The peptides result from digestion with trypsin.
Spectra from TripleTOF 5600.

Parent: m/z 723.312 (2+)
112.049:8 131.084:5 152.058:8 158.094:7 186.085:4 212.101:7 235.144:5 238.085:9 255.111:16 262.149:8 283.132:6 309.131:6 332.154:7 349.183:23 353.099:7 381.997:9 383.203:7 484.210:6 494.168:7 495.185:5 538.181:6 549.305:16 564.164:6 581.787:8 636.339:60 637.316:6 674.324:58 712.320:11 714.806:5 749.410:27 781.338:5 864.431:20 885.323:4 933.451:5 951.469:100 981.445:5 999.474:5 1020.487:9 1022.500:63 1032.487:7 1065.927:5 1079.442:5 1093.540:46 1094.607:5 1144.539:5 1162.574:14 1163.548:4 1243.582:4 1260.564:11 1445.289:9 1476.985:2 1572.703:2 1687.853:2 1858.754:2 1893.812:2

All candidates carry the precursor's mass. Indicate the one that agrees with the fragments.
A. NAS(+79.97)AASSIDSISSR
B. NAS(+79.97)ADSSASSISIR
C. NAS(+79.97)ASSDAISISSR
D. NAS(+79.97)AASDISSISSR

(D)
Matches (b and y ions) = 9 for A, 4 for B, 7 for C and 11 for D.

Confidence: 99%
Fragment annotation: 158.09 is a(2); 186.09 is b(2); 255.11 is b(3)-H3PO4; 262.15 is y(2); 332.15 is y(3)-NH3; 349.18 is y(3); 484.21 is b(6)-H3PO4; 549.31 is y(5); 581.79 is y(12)-H3PO4(2+); 636.34 is y(6); 674.32 is parent-H3PO4(2+); 712.32 is b(8)-H3PO4; 714.81 is parent-NH3(2+); 749.41 is y(7); 864.43 is y(8); 933.45 is y(9)-H2O; 951.47 is y(9); 999.47 is b(11)-H3PO4; 1022.50 is y(10); 1079.44 is b(11)-H2O; 1093.54 is y(11); 1162.57 is y(12)-H3PO4; 1260.56 is y(12)